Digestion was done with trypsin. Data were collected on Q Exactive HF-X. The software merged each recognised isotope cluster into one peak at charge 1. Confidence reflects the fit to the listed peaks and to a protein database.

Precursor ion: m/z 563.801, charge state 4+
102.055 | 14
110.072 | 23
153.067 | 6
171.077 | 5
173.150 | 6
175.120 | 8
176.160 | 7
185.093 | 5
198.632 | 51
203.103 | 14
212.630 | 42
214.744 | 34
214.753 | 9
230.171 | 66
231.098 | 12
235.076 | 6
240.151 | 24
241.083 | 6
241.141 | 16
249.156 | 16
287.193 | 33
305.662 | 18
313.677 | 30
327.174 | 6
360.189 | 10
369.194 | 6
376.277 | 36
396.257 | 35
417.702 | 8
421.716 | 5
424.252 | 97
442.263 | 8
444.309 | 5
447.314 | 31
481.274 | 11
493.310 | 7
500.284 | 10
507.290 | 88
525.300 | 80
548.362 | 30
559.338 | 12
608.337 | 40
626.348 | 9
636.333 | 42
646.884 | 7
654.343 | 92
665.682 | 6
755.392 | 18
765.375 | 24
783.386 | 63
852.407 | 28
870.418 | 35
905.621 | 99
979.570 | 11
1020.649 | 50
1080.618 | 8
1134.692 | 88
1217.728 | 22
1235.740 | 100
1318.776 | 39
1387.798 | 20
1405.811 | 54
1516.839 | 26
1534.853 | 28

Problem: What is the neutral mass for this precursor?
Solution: 2251.175 Da, found by subtracting 1.00728 from the m/z and multiplying the difference by 4.

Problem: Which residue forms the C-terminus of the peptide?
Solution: Lysine, K.

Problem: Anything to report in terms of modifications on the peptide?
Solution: Yes, record a TMT 6/10/11-plex tag on the N-terminus, oxidation on M7, a TMT 6/10/11-plex tag on K11 and a TMT 6/10/11-plex tag on K14.

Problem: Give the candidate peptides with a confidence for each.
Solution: [TMT6plex]-GHTEESM[Oxidation]TNDK[TMT6plex]TAK[TMT6plex] (confidence 99%)

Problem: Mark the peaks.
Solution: 102.055 (immonium E), 110.072 (immonium H), 203.103 (internal TE-28), 212.630 (b2^2+), 230.171 (intact tag), 231.098 (internal TE), 235.076 (internal SM[Oxidation]), 287.193 (b1), 376.277 (y1), 396.257 (a2), 424.252 (b2), 444.309 (y4-18^2+), 447.314 (y2), 507.290 (b3-18), 525.300 (b3), 548.362 (y3), 559.338 (y6-17^2+), 626.348 (a4), 636.333 (b4-18), 654.343 (b4), 755.392 (a5), 765.375 (b5-18), 783.386 (b5), 852.407 (b6-18), 870.418 (b6), 905.621 (y4), 1020.649 (y5), 1134.692 (y6), 1217.728 (y7-18), 1235.740 (y7), 1318.776 (y8-64), 1405.811 (y9-64), 1534.853 (y10-64)

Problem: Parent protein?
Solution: Proliferation marker protein Ki-67 (MKI67, P46013), residues 1599 to 1612.